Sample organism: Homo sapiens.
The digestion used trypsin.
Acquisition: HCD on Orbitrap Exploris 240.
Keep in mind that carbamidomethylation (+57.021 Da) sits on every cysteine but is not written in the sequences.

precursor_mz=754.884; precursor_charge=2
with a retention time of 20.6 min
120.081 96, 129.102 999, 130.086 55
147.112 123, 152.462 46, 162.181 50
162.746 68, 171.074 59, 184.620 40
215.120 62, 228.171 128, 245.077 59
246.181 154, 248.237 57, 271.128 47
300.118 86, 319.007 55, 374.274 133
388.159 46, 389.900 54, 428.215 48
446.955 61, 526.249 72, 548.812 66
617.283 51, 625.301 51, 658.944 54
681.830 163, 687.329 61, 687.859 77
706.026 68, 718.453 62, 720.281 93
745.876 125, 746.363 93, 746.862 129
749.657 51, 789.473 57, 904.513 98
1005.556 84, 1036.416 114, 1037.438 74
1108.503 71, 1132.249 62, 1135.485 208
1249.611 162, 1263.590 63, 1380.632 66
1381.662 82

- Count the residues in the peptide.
  Number of residues: 14.

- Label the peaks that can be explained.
  y1 +K: 147.112
y2 +V: 246.181
y3 +K: 374.274
y7: 718.453
y8 +A: 789.473
y9 +D: 904.513
y10 +T: 1005.556
y12 +DE: 1249.611
b6: 720.281
b10: 1036.416
b11 +V: 1135.485
b12 +K: 1263.590
b13++ +V: 681.830
y1-H2O: 129.102
y1-NH3: 130.086
y2-H2O: 228.171
parent-H2O++: 745.876
parent-NH3++: 746.363
parent-NH3++ iso1: 746.862

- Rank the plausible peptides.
  KMDETDASSAVKVK
Certainty: very strong
Competing matches: none in contention

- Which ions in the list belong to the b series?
  b6, b10, b11, b12 and b13.

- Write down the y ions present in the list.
  y1, y2, y3, y7, y8, y9, y10 and y12.

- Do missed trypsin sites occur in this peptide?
  Yes; the enzyme missed 2, after K1 and K12.

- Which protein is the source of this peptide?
  TAR DNA-binding protein 43 (TARDBP, Q13148), residues 84 to 97.